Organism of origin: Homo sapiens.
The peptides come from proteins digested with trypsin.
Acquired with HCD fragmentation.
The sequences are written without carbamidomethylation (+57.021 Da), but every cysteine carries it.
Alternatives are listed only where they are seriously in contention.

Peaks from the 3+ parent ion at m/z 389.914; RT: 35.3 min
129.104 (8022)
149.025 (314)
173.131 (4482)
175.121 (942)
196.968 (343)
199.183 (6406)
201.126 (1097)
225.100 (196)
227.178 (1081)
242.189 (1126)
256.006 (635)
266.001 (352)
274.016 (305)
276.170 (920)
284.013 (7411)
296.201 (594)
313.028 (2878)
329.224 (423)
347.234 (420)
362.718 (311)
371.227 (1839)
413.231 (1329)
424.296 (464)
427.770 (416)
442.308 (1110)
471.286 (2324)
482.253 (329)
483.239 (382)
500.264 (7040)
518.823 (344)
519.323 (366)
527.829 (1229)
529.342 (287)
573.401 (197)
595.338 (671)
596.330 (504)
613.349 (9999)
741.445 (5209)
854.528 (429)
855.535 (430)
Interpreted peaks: internal LS-28 (173.131) | y1 (175.121) | a2 (199.183) | internal LS (201.126) | internal SH (225.100) | b2 (227.178) | internal LK (242.189) | y2 (276.170) | b3-18 (296.201) | internal SLK (329.224) | y6^2+ (371.227) | y3 (413.231) | y7^2+ (427.770) | internal LSLK (442.308) | y8^2+ (471.286) | y4-18 (482.253) | y4-17 (483.239) | y4 (500.264) | y9-18^2+ (518.823) | y9-18^2+ isotope (519.323) | y9^2+ (527.829) | y5-18 (595.338) | y5 (613.349) | y6 (741.445) | y7 (854.528) | y7 isotope (855.535)
Candidate: LLSLKLSHTR, probability 99%
Modifications: none; Chemical formula: C52H94N16O14; Monoisotopic mass: 1166.7135 Da; Matched intensity: 69%; Neutral mass: 1166.720 Da; Residues the ladder does not order: none